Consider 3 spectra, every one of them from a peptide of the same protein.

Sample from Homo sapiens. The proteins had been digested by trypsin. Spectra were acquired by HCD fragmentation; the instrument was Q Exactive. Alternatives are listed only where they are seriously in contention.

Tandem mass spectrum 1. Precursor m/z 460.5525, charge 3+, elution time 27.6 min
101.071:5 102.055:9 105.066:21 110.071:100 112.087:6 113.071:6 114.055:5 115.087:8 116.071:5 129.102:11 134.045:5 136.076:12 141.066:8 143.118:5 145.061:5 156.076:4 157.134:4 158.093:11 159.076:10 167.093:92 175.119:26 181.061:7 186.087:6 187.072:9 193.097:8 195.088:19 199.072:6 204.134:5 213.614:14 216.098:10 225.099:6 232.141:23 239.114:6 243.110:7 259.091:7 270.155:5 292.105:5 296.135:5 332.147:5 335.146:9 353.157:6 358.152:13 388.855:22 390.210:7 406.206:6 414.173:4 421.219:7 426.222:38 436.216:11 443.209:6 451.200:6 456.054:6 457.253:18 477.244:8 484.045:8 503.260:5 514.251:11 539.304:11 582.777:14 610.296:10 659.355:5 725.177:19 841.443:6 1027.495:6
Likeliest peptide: SQHGESGSAIH(+57.02)GR, 0.90
Fragment assignments: immonium Q (101.071), immonium E (102.055), immonium H (110.071), immonium R-NH3 (112.087), y(1)-NH3 (158.093), y(1) (175.119), b(2)-NH3 (199.072), y(3)^2 (213.614), b(2) (216.098), y(2) (232.141), y(4)^2 (270.155), b(3)-H2O (335.146), b(3) (353.157), y(11)^3 (388.855), y(8)^2 (421.219), y(3) (426.222), y(10)^2 (514.251), y(4) (539.304), y(11)^2 (582.777), y(10) (1027.495)

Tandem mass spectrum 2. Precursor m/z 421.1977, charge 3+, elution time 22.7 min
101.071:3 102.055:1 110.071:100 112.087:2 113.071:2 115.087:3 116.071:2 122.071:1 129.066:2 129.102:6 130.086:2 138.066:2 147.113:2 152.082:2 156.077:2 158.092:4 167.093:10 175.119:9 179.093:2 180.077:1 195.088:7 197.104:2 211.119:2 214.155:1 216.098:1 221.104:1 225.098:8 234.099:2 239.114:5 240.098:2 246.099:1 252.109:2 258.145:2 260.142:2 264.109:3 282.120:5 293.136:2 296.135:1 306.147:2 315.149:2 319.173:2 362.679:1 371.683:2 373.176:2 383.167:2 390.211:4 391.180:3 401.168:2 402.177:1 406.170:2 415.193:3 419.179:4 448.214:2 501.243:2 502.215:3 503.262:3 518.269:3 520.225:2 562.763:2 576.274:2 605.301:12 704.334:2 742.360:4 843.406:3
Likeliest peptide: HSGHTHSQAGSR, 0.99
Fragment assignments: immonium Q (101.071), immonium H (110.071), immonium R-NH3 (112.087), int(AG) (129.066), y(1)-NH3 (158.092), int(GH-CO) (167.093), y(1) (175.119), int(GH) (195.088), a(2) (197.104), int(HT-CO) (211.119), int(SQ) (216.098), int(HT-H2O) (221.104), b(2) (225.098), int(HT) (239.114), b(3)-H2O (264.109), b(3) (282.120), int(GHT) (296.135), y(3) (319.173), y(7)-H2O^2 (362.679), y(7)^2 (371.683), int(SGHT) (383.167), y(4) (390.211), b(4)-H2O (401.168), parent-H2O^3 (415.193), b(4) (419.179), y(5)-NH3 (501.243), b(5)-H2O (502.215), y(5) (518.269), b(5) (520.225), y(11)^2 (562.763), y(6) (605.301), y(7) (742.360), y(8) (843.406)

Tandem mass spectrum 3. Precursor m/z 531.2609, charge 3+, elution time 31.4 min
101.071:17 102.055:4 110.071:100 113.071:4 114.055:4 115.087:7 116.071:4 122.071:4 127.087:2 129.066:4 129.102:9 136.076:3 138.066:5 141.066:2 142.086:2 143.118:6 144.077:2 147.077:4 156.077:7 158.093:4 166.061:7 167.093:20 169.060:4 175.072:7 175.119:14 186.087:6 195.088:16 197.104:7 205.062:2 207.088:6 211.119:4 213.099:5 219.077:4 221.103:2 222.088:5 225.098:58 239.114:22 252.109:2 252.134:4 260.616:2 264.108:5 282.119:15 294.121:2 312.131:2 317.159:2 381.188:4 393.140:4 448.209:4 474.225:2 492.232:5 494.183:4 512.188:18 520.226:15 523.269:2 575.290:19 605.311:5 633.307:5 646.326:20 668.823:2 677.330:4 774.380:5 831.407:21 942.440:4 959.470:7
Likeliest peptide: THSGHIQGQAGSQQR, 0.99
Fragment assignments: immonium Q (101.071), immonium H (110.071), int(AG) (129.066), y(1)-NH3 (158.093), int(GH-CO) (167.093), y(1) (175.119), int(QG) (186.087), int(GH) (195.088), int(HS-CO) (197.104), int(HS-H2O) (207.088), a(2) (211.119), b(2)-H2O (221.103), int(HS) (225.098), b(2) (239.114), b(5)^2 (260.616), int(HSG-H2O) (264.108), int(HSG) (282.119), b(6)^2 (317.159), b(7)^2 (381.188), a(5) (492.232), b(5) (520.226), y(5) (575.290), y(11)^2 (605.311), b(6) (633.307), y(6) (646.326), y(13)-NH3^2 (668.823), y(13)^2 (677.330), y(7) (774.380), y(8) (831.407), y(9)-NH3 (942.440), y(9) (959.470)

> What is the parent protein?
Filaggrin-2 (FLG2, Q5D862).